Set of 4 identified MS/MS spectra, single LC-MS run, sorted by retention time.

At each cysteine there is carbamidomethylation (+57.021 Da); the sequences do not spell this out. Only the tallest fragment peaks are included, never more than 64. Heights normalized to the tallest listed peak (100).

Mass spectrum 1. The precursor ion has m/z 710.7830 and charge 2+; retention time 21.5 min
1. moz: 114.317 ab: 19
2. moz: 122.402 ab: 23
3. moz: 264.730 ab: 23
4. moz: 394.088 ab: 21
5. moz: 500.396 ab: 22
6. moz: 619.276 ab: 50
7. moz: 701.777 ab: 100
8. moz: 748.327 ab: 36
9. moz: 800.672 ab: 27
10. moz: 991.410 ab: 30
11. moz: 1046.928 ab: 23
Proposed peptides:
- QDADDQENGSGER - strong
Fragment annotation:
1. moz: 114.317 ab: 19 assignment: unassigned
2. moz: 122.402 ab: 23 assignment: unassigned
3. moz: 264.730 ab: 23 assignment: unassigned
4. moz: 394.088 ab: 21 assignment: unassigned
5. moz: 500.396 ab: 22 assignment: unassigned
6. moz: 619.276 ab: 50 assignment: y6
7. moz: 701.777 ab: 100 assignment: prec-H2O 2+
8. moz: 748.327 ab: 36 assignment: y7
9. moz: 800.672 ab: 27 assignment: unassigned
10. moz: 991.410 ab: 30 assignment: y9
11. moz: 1046.928 ab: 23 assignment: unassigned

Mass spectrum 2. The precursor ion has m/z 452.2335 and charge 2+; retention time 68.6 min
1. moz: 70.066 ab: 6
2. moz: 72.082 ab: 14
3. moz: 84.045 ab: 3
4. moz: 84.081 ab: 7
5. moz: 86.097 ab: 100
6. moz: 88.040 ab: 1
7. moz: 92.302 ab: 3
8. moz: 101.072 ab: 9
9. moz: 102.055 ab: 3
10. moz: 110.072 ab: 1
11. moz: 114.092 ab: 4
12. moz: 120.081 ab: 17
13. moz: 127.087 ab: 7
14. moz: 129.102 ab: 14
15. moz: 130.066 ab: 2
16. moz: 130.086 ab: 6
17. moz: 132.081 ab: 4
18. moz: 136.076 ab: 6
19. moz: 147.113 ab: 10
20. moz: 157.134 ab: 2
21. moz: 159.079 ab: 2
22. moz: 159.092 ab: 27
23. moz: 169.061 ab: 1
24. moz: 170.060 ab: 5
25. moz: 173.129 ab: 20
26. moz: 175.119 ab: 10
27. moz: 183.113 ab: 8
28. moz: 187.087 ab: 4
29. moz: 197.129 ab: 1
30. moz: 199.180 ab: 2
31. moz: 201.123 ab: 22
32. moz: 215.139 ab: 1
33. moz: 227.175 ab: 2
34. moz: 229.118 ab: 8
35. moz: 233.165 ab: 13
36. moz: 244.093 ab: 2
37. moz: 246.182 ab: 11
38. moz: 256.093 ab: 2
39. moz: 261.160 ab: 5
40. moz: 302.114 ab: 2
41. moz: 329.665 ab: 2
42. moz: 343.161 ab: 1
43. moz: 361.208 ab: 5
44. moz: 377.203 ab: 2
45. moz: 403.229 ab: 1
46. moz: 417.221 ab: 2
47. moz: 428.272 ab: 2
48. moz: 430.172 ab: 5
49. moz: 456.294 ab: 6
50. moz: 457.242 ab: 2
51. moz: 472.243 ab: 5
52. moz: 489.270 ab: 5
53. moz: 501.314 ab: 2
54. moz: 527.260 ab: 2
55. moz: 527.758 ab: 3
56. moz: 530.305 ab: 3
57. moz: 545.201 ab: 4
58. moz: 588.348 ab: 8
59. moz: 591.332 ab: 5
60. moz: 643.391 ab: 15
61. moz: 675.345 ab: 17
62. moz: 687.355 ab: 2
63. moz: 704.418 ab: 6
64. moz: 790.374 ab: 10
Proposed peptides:
- LDWQDVK - very strong
Fragment annotation:
1. moz: 70.066 ab: 6 assignment: unassigned
2. moz: 72.082 ab: 14 assignment: V immonium
3. moz: 84.045 ab: 3 assignment: Q-NH3 immonium
4. moz: 84.081 ab: 7 assignment: K-NH3 immonium
5. moz: 86.097 ab: 100 assignment: L/I immonium
6. moz: 88.040 ab: 1 assignment: D immonium
7. moz: 92.302 ab: 3 assignment: unassigned
8. moz: 101.072 ab: 9 assignment: Q immonium
9. moz: 102.055 ab: 3 assignment: unassigned
10. moz: 110.072 ab: 1 assignment: unassigned
11. moz: 114.092 ab: 4 assignment: unassigned
12. moz: 120.081 ab: 17 assignment: unassigned
13. moz: 127.087 ab: 7 assignment: unassigned
14. moz: 129.102 ab: 14 assignment: y1-H2O
15. moz: 130.066 ab: 2 assignment: unassigned
16. moz: 130.086 ab: 6 assignment: y1-NH3
17. moz: 132.081 ab: 4 assignment: unassigned
18. moz: 136.076 ab: 6 assignment: unassigned
19. moz: 147.113 ab: 10 assignment: y1
20. moz: 157.134 ab: 2 assignment: unassigned
21. moz: 159.079 ab: 2 assignment: unassigned
22. moz: 159.092 ab: 27 assignment: W immonium
23. moz: 169.061 ab: 1 assignment: unassigned
24. moz: 170.060 ab: 5 assignment: unassigned
25. moz: 173.129 ab: 20 assignment: unassigned
26. moz: 175.119 ab: 10 assignment: unassigned
27. moz: 183.113 ab: 8 assignment: unassigned
28. moz: 187.087 ab: 4 assignment: unassigned
29. moz: 197.129 ab: 1 assignment: unassigned
30. moz: 199.180 ab: 2 assignment: unassigned
31. moz: 201.123 ab: 22 assignment: a2
32. moz: 215.139 ab: 1 assignment: unassigned
33. moz: 227.175 ab: 2 assignment: unassigned
34. moz: 229.118 ab: 8 assignment: b2
35. moz: 233.165 ab: 13 assignment: unassigned
36. moz: 244.093 ab: 2 assignment: QD internal
37. moz: 246.182 ab: 11 assignment: y2
38. moz: 256.093 ab: 2 assignment: unassigned
39. moz: 261.160 ab: 5 assignment: unassigned
40. moz: 302.114 ab: 2 assignment: DW internal
41. moz: 329.665 ab: 2 assignment: y5-NH3 2+
42. moz: 343.161 ab: 1 assignment: QDV internal
43. moz: 361.208 ab: 5 assignment: y3
44. moz: 377.203 ab: 2 assignment: unassigned
45. moz: 403.229 ab: 1 assignment: unassigned
46. moz: 417.221 ab: 2 assignment: unassigned
47. moz: 428.272 ab: 2 assignment: unassigned
48. moz: 430.172 ab: 5 assignment: DWQ internal
49. moz: 456.294 ab: 6 assignment: unassigned
50. moz: 457.242 ab: 2 assignment: unassigned
51. moz: 472.243 ab: 5 assignment: y4-NH3
52. moz: 489.270 ab: 5 assignment: y4
53. moz: 501.314 ab: 2 assignment: unassigned
54. moz: 527.260 ab: 2 assignment: unassigned
55. moz: 527.758 ab: 3 assignment: unassigned
56. moz: 530.305 ab: 3 assignment: unassigned
57. moz: 545.201 ab: 4 assignment: DWQD internal
58. moz: 588.348 ab: 8 assignment: unassigned
59. moz: 591.332 ab: 5 assignment: unassigned
60. moz: 643.391 ab: 15 assignment: unassigned
61. moz: 675.345 ab: 17 assignment: y5
62. moz: 687.355 ab: 2 assignment: unassigned
63. moz: 704.418 ab: 6 assignment: unassigned
64. moz: 790.374 ab: 10 assignment: y6

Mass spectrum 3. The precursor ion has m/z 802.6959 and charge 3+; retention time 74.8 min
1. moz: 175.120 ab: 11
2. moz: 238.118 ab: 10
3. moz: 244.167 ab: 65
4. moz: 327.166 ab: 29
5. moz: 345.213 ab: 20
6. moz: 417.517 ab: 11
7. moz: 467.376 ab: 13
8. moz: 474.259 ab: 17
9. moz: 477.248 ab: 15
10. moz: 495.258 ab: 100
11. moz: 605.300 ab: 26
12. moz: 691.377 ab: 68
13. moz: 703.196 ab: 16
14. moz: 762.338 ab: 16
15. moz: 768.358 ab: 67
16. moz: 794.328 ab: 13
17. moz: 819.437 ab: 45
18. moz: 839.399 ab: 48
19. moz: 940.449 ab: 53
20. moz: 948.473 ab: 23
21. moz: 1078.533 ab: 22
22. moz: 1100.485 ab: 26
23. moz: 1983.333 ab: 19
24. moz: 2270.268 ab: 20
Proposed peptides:
- APGTPAPVQEENDCTAYMETPK - very strong
Fragment annotation:
1. moz: 175.120 ab: 11 assignment: unassigned
2. moz: 238.118 ab: 10 assignment: unassigned
3. moz: 244.167 ab: 65 assignment: y2
4. moz: 327.166 ab: 29 assignment: b4
5. moz: 345.213 ab: 20 assignment: y3
6. moz: 417.517 ab: 11 assignment: unassigned
7. moz: 467.376 ab: 13 assignment: unassigned
8. moz: 474.259 ab: 17 assignment: y4
9. moz: 477.248 ab: 15 assignment: b6-H2O
10. moz: 495.258 ab: 100 assignment: b6
11. moz: 605.300 ab: 26 assignment: y5
12. moz: 691.377 ab: 68 assignment: b8
13. moz: 703.196 ab: 16 assignment: unassigned
14. moz: 762.338 ab: 16 assignment: unassigned
15. moz: 768.358 ab: 67 assignment: y6
16. moz: 794.328 ab: 13 assignment: y13 2+
17. moz: 819.437 ab: 45 assignment: b9
18. moz: 839.399 ab: 48 assignment: y7
19. moz: 940.449 ab: 53 assignment: y8
20. moz: 948.473 ab: 23 assignment: b10
21. moz: 1078.533 ab: 22 assignment: unassigned
22. moz: 1100.485 ab: 26 assignment: y9
23. moz: 1983.333 ab: 19 assignment: unassigned
24. moz: 2270.268 ab: 20 assignment: unassigned

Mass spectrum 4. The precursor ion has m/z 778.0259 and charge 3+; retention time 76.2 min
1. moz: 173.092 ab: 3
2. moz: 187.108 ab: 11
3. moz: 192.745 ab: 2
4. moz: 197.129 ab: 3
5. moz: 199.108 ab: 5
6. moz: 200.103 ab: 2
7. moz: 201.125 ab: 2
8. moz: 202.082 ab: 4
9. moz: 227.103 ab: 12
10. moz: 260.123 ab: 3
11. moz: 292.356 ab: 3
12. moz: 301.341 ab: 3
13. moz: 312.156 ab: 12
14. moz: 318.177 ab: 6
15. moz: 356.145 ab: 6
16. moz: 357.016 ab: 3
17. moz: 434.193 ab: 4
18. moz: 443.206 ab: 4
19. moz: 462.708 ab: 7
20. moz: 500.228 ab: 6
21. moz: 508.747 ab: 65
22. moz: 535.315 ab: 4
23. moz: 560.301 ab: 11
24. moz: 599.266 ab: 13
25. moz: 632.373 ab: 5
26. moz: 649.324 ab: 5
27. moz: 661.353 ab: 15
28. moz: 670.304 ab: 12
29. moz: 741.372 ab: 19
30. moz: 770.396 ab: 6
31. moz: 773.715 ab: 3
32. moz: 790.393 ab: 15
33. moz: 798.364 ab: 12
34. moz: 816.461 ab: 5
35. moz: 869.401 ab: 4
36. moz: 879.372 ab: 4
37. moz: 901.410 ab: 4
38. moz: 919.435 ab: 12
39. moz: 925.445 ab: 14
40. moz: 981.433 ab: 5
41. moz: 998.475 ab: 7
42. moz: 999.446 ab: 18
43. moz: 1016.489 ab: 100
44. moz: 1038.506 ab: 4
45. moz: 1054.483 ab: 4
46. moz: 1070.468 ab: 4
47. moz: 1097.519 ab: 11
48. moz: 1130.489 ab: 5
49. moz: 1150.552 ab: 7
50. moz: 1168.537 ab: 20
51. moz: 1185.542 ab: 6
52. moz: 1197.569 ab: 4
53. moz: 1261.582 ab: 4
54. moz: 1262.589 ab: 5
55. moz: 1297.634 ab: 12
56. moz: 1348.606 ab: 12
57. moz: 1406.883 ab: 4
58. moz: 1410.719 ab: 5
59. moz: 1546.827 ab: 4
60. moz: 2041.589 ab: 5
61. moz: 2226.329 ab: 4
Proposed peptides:
- SVPVDSAEAQSGGMPEETLENGK - strong
Fragment annotation:
1. moz: 173.092 ab: 3 assignment: unassigned
2. moz: 187.108 ab: 11 assignment: b2
3. moz: 192.745 ab: 2 assignment: unassigned
4. moz: 197.129 ab: 3 assignment: VP internal
5. moz: 199.108 ab: 5 assignment: PE-CO internal
6. moz: 200.103 ab: 2 assignment: AQ internal
7. moz: 201.125 ab: 2 assignment: unassigned
8. moz: 202.082 ab: 4 assignment: SGG internal
9. moz: 227.103 ab: 12 assignment: PE internal
10. moz: 260.123 ab: 3 assignment: unassigned
11. moz: 292.356 ab: 3 assignment: unassigned
12. moz: 301.341 ab: 3 assignment: unassigned
13. moz: 312.156 ab: 12 assignment: PVD internal
14. moz: 318.177 ab: 6 assignment: y3
15. moz: 356.145 ab: 6 assignment: PEE internal
16. moz: 357.016 ab: 3 assignment: unassigned
17. moz: 434.193 ab: 4 assignment: unassigned
18. moz: 443.206 ab: 4 assignment: unassigned
19. moz: 462.708 ab: 7 assignment: unassigned
20. moz: 500.228 ab: 6 assignment: unassigned
21. moz: 508.747 ab: 65 assignment: y9 2+
22. moz: 535.315 ab: 4 assignment: unassigned
23. moz: 560.301 ab: 11 assignment: y5
24. moz: 599.266 ab: 13 assignment: PVDSAE internal
25. moz: 632.373 ab: 5 assignment: unassigned
26. moz: 649.324 ab: 5 assignment: unassigned
27. moz: 661.353 ab: 15 assignment: y6
28. moz: 670.304 ab: 12 assignment: unassigned
29. moz: 741.372 ab: 19 assignment: unassigned
30. moz: 770.396 ab: 6 assignment: unassigned
31. moz: 773.715 ab: 3 assignment: unassigned
32. moz: 790.393 ab: 15 assignment: y7
33. moz: 798.364 ab: 12 assignment: unassigned
34. moz: 816.461 ab: 5 assignment: unassigned
35. moz: 869.401 ab: 4 assignment: unassigned
36. moz: 879.372 ab: 4 assignment: unassigned
37. moz: 901.410 ab: 4 assignment: unassigned
38. moz: 919.435 ab: 12 assignment: y8
39. moz: 925.445 ab: 14 assignment: unassigned
40. moz: 981.433 ab: 5 assignment: unassigned
41. moz: 998.475 ab: 7 assignment: y9-H2O
42. moz: 999.446 ab: 18 assignment: unassigned
43. moz: 1016.489 ab: 100 assignment: y9
44. moz: 1038.506 ab: 4 assignment: unassigned
45. moz: 1054.483 ab: 4 assignment: unassigned
46. moz: 1070.468 ab: 4 assignment: unassigned
47. moz: 1097.519 ab: 11 assignment: unassigned
48. moz: 1130.489 ab: 5 assignment: unassigned
49. moz: 1150.552 ab: 7 assignment: unassigned
50. moz: 1168.537 ab: 20 assignment: unassigned
51. moz: 1185.542 ab: 6 assignment: b13
52. moz: 1197.569 ab: 4 assignment: unassigned
53. moz: 1261.582 ab: 4 assignment: y12
54. moz: 1262.589 ab: 5 assignment: y12 iso1
55. moz: 1297.634 ab: 12 assignment: unassigned
56. moz: 1348.606 ab: 12 assignment: y13
57. moz: 1406.883 ab: 4 assignment: unassigned
58. moz: 1410.719 ab: 5 assignment: unassigned
59. moz: 1546.827 ab: 4 assignment: unassigned
60. moz: 2041.589 ab: 5 assignment: unassigned
61. moz: 2226.329 ab: 4 assignment: unassigned
Probably co-isolated: NREPLMPSPQFIK, 2+, precursor 778.92. Ions: y5 at 632.373, b6 at 741.372, y7 at 816.461, b11 at 1297.634, b12 at 1410.719

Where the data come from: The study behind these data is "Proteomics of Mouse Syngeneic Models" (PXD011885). This sample is of Mus musculus origin. Ten commonly used mouse syngeneic tumor models were characterised by proteomics, alongside genomics and transcriptomics, to compare them with human tumors for immuno-oncology model selection. Cells grown in vitro and tumors grown in immunocompetent strain-matched mice were split into membrane-enriched and soluble fractions. These runs are membrane fractions, one per model. Conditions of this sample: strain: MC38; tumor type: colorectal cancer; extract: membrane-enriched fraction. The protease here was trypsin. Acquired on Q Exactive with HCD.